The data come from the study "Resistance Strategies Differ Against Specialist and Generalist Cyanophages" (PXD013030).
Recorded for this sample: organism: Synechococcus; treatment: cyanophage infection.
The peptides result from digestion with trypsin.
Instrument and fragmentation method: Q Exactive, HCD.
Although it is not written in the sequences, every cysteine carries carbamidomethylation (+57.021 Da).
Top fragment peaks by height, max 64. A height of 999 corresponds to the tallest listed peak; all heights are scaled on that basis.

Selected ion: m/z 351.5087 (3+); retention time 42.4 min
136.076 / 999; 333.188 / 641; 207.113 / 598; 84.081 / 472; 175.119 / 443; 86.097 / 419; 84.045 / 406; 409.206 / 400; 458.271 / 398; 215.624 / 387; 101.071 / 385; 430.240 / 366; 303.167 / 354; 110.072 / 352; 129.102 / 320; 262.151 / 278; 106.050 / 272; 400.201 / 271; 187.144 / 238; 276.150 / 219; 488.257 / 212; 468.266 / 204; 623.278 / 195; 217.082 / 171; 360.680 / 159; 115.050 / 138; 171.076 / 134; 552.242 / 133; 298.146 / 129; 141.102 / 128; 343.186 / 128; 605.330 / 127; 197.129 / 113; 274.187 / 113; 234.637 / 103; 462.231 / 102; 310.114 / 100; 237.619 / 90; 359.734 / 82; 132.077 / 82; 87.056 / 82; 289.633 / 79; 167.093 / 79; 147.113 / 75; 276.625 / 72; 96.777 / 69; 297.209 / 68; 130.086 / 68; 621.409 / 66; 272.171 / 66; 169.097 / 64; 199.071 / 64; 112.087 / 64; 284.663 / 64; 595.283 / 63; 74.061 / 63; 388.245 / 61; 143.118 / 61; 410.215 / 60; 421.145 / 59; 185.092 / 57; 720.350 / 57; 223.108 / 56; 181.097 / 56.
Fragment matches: 175.119 (y1 +R), 262.151 (y2 +S), 333.188 (y3 +A), 430.240 (y4 +P), 215.624 (y4(2+)), 552.242 (b5), 276.625 (b5(2+)), 623.278 (b6 +A), 207.113 (y4-NH3(2+)), 595.283 (a6), 310.114 (internal HGD), 84.045 (imm E-H2O), 86.097 (imm L/I), 110.072 (imm H), 112.087 (imm R-NH3)
Peptide matches:
  LEHGDAPASR - 99%
Chemical formula: C43H69N15O16 | Error: -0.4 ppm | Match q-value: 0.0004 | Measured neutral mass: 1051.504 Da | Order not shown by the fragments: L1-D5